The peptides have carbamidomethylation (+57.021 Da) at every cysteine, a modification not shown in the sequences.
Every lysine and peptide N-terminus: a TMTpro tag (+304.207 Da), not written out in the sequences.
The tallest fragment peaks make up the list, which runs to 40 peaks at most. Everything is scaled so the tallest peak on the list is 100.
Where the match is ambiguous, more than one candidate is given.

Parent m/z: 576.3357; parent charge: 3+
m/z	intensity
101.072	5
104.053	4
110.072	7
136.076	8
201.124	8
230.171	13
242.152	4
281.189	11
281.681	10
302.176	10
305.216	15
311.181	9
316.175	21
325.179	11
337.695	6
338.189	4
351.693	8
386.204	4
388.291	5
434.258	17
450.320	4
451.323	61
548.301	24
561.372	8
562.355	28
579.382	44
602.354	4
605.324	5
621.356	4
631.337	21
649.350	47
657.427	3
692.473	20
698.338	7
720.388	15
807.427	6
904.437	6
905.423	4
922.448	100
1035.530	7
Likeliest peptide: ENTASDILQK, 0.99
Modifications: only the fixed ones
Molecular formula: C62[13C]14H129N15[15N]4O25
Theoretical neutral mass: 1725.9758 Da
Error: +5.5 ppm
Bonds covered: 9 of 9
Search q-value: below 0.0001
Source protein: DnaJ homolog subfamily C member 11 (Dnajc11, Q5U458)
Measured neutral mass: 1725.985 Da
Stretches of unproven order: none
Interpreted peaks: 101.072 is immonium Q, 242.152 is LQ internal, 281.681 is y2-NH3^2, 305.216 is tag ion, 434.258 is b1, 451.323 is y1, 548.301 is b2, 561.372 is y2-H2O, 562.355 is y2-NH3, 579.382 is y2, 621.356 is a3, 631.337 is b3-H2O, 649.350 is b3, 692.473 is y3, 720.388 is b4, 807.427 is b5, 904.437 is b6-H2O, 905.423 is b6-NH3, 922.448 is b6, 1035.530 is b7

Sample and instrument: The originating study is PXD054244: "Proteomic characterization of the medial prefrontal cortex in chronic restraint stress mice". The sample was sourced from Mus musculus. The sample: material: medial prefrontal cortex. The digest was prepared with trypsin. The mass spectrometer was Orbitrap Fusion Lumos.